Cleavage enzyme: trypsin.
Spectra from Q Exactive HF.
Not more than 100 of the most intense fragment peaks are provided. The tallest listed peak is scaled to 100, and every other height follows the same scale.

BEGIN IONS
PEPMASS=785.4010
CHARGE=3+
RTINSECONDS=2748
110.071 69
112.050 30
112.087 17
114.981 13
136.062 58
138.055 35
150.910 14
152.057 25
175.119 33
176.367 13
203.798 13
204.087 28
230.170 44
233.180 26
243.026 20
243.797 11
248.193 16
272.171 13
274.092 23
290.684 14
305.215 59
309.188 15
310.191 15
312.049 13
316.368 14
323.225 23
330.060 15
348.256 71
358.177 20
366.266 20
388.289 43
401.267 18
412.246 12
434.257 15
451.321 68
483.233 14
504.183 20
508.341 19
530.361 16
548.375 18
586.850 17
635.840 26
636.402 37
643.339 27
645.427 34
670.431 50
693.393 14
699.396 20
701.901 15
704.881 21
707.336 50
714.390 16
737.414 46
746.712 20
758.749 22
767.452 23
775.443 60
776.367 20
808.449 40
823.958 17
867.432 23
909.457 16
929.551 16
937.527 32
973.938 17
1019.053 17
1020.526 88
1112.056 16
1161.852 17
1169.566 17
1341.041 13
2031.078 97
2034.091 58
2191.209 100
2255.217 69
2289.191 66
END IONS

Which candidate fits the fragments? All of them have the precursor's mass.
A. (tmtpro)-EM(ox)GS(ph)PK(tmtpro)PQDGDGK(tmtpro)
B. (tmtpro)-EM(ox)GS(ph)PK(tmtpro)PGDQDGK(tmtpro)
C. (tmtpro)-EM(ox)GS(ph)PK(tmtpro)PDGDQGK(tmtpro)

(tmtpro)-EM(ox)GS(ph)PK(tmtpro)PDGDQGK(tmtpro) (C). Matches (b and y ions) = 5 for A, 5 for B and 7 for C.

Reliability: very high
Ions assigned:
1020.526 y7
451.321 y1
775.443 y9^2+
305.215 whole tag
707.336 b4-H3PO4
808.449 y5
636.402 y3
508.341 y2
310.191 y3-NH3^2+
434.257 b1